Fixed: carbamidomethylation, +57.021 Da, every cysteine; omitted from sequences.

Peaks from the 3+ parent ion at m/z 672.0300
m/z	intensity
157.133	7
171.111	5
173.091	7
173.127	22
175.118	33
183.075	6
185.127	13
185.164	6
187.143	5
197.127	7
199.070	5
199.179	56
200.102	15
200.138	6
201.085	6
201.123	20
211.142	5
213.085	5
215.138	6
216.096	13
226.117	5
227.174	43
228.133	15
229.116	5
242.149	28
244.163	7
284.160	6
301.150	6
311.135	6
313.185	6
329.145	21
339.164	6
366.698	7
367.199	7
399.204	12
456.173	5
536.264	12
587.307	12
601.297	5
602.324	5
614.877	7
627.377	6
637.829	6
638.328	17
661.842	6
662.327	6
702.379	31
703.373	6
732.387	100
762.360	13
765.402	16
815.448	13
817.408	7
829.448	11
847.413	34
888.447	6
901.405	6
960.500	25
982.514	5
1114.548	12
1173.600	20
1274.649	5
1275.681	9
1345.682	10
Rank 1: LLEAQ[+0.9840]IATGGVIDPVHSHR 0.55; else LLEAQIATGGVIDPVHSHR picked at isotope +1 0.45
The extra dalton could be deamidation or an isotope peak.
Precursor neutral mass: 2013.068 Da
What each peak is (best match):
157.133	7	internal-IA-CO
171.111	5	?
173.091	7	internal-AT
173.127	22	?
175.118	33	y1
183.075	6	internal-EA-H2O
185.127	13	internal-IA
185.164	6	?
187.143	5	?
197.127	7	internal-PV
199.070	5	?
199.179	56	a2
200.102	15	?
200.138	6	?
201.085	6	internal-EA
201.123	20	internal-ID-CO
211.142	5	?
213.085	5	internal-DP
215.138	6	?
216.096	13	internal-TGG
226.117	5	?
227.174	43	b2
228.133	15	?
229.116	5	internal-ID
242.149	28	?
244.163	7	?
284.160	6	?
301.150	6	?
311.135	6	?
313.185	6	?
329.145	21	?
339.164	6	?
366.698	7	y6^2
367.199	7	?
399.204	12	y3
456.173	5	?
536.264	12	y4
587.307	12	y11^2
601.297	5	?
602.324	5	?
614.877	7	?
627.377	6	?
637.829	6	y12^2
638.328	17	?
661.842	6	?
662.327	6	?
702.379	31	?
703.373	6	?
732.387	100	y6
762.360	13	?
765.402	16	?
815.448	13	?
817.408	7	?
829.448	11	?
847.413	34	y7
888.447	6	?
901.405	6	?
960.500	25	y8
982.514	5	?
1114.548	12	?
1173.600	20	y11
1274.649	5	y12
1275.681	9	?
1345.682	10	y13

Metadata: Sample species: Homo sapiens. Experimental condition: material: monocyte culture supernatant (secretome); method: SDS-PAGE in-gel digest, nanoLC-MS/MS Q Exactive HCD, label-free. The peptides come from proteins digested with trypsin. Fragmentation technique: HCD.